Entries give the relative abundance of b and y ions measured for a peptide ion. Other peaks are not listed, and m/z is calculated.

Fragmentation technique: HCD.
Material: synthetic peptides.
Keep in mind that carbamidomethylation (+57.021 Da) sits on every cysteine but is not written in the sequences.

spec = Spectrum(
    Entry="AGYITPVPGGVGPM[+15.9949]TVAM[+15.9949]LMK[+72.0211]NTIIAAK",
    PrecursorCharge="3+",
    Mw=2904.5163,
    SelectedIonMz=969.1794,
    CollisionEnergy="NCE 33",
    mzs=[292.129,289.187,402.271,147.113,1061.602,506.261,930.562,218.150,702.382,730.446,1392.759,1174.686,1102.578,405.213,1321.722,616.403,603.314,913.478,515.355,1513.772],
    intensities=[1.00,0.78,0.72,0.56,0.53,0.53,0.45,0.39,0.37,0.33,0.33,0.31,0.26,0.22,0.19,0.19,0.13,0.13,0.11,0.09],
    assignment=["b3","y3","y4","y1","y9","b5","y8","y2","b7","y7","y12","y10","y21++","b4","y11","y6","b6","b10","y5","b16"]
)

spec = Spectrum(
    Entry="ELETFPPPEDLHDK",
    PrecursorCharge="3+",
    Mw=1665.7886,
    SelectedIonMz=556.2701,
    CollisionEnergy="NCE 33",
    mzs=[524.259,475.733,853.405,950.458,427.206,1047.510,147.113,512.283,243.134,262.140,399.199,627.310,756.352,703.335,620.293],
    intensities=[1.00,0.96,0.90,0.68,0.25,0.21,0.16,0.15,0.15,0.13,0.13,0.09,0.08,0.07,0.06],
    assignment=["y9++","y8++","y7","y8","y7++","y9","y1","y4","b2","y2","y3","y5","y6","b12++","b5"]
)

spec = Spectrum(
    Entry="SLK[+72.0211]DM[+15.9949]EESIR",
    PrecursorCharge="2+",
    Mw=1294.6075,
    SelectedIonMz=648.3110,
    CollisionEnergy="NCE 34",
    mzs=[895.383,175.119,1095.499,780.356,548.253,401.239,375.235,504.278,633.320,201.123,288.203,604.795,663.302],
    intensities=[1.00,0.62,0.60,0.41,0.40,0.34,0.32,0.27,0.25,0.22,0.17,0.02,0.01],
    assignment=["y7","y1","y8","y6","y8++","b3","y3","y4","y5","b2","y2","y9++","b5"]
)

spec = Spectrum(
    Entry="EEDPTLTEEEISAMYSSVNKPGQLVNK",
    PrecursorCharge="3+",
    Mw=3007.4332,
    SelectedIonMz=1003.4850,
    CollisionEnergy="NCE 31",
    mzs=[1162.576,261.156,755.441,1112.052,147.113,1219.118,1318.168,861.946,786.352,818.430,685.304,1183.679,983.009,1047.530,1269.641,572.220,374.119,259.092,1270.711,1375.681,1564.815,997.579,548.827,918.488,499.293,1431.671,131.081,471.172,883.536,717.391,915.394,473.308,1286.563,635.859,442.272,1722.884,360.224,1374.650,1204.544],
    intensities=[1.00,0.51,0.40,0.29,0.27,0.23,0.21,0.21,0.19,0.17,0.14,0.13,0.12,0.12,0.10,0.09,0.09,0.09,0.08,0.08,0.07,0.07,0.06,0.06,0.05,0.05,0.05,0.04,0.04,0.04,0.04,0.04,0.03,0.03,0.03,0.03,0.02,0.01,0.01],
    assignment=["y21++","y2","y7","y20++","y1","y22++","y24++","y16++","b7","y15++","b6","y11","y18++","y19++","y23++","b5","b3","b2","y12","y25++","y14","y9","y10++","y17++","y9++","b26++","y2++","b4","y8","y13++","b8","y4","b11","y12++","y8++","y16","y3","b25++","b22++"]
)